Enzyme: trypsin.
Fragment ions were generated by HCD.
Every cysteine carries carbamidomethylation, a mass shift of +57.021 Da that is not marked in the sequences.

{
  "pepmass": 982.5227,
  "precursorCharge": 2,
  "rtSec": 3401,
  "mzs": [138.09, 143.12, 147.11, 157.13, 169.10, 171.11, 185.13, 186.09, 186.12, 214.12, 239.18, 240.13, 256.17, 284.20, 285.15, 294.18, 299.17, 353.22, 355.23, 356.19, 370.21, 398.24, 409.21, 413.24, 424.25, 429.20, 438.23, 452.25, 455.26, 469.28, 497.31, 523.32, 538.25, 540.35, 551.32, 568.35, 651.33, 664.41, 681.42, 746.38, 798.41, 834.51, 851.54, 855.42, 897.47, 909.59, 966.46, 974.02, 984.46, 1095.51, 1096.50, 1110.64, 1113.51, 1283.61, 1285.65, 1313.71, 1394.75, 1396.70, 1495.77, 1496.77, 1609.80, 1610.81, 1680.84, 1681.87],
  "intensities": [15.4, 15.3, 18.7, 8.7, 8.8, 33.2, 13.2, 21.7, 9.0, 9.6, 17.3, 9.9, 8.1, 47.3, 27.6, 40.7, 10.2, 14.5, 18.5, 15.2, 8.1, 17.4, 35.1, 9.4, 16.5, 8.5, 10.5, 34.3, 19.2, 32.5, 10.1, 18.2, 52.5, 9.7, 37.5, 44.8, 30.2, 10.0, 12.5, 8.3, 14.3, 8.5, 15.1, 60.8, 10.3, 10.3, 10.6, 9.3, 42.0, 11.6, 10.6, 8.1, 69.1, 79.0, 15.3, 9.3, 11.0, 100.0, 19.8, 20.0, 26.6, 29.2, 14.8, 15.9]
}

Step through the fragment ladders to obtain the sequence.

With m/z 982.5227 and charge 2+, the precursor has a neutral mass of 1963.031 Da.

y series, C-terminal end first, starting from the mass of water plus a proton (19.018):
y1 147.11: +128.09 = K
y2 294.18: +147.07 = F
y3 409.21: +115.03 = D
y4 538.25: +129.04 = E
y5 651.33: +113.08 = L/I
y6 798.41: +147.08 = F
y7 855.42: +57.01 = G
y8 984.46: +129.04 = E
y9 1113.51: +129.05 = E
y 1283.61: +170.10 = possibly A + V, or G + L/I
y 1396.70: +113.09 = L/I
y 1495.77: +99.07 = V
y 1609.80: +114.03 = N
y 1680.84: +71.04 = A
From the last y ion up to MH+: 283.20 = a stretch that the mass alone does not identify

b ladder (N-terminus first), start = proton (1.007):
b2 171.11: +170.10 = possibly A + V, or G + L/I
b3 284.20: +113.09 = L/I
b4 355.23: +71.03 = A
b5 469.28: +114.05 = N
b6 568.35: +99.07 = V
b7 681.42: +113.07 = L/I
b 851.54: +170.12 = possibly A + V, or G + L/I
b 1313.71: +462.17 = a stretch that the mass alone does not identify

These singly charged ions give only part of the sequence: [gap 170.10]LANVL[gap 170.12]EEGFLEDFK. L stands for leucine or isoleucine, which have the same mass.

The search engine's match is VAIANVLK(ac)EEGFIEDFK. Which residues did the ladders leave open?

170.10 = VA (calculated 170.106)
170.12 = K(ac) (calculated 170.106)
Its calculated mass is 1963.030 Da, and the precursor gives 1963.031.

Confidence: high
Annotation:
  143.12 a2
  147.11 y1
  157.13 internal-AI-CO
  171.11 b2
  185.13 internal-AI
  186.09 internal-AN
  186.12 internal-NV-CO
  214.12 internal-NV
  256.17 internal-AIA
  284.20 b3
  285.15 internal-ANV
  294.18 y2
  299.17 internal-IAN
  355.23 b4
  370.21 internal-AIAN
  398.24 internal-IANV
  409.21 y3
  413.24 internal-LK(ac)E
  452.25 b5-NH3
  469.28 b5
  497.31 internal-NVLK(ac)
  538.25 y4
  540.35 a6
  551.32 b6-NH3
  568.35 b6
  651.33 y5
  664.41 b7-NH3
  681.42 b7
  798.41 y6
  834.51 b8-NH3
  851.54 b8
  855.42 y7
  897.47 y15++
  966.46 y8-H2O
  984.46 y8
  1113.51 y9
  1283.61 y10
  1313.71 b12
  1396.70 y11
  1495.77 y12
  1496.77 y12 isotope
  1609.80 y13
  1610.81 y13 isotope
  1680.84 y14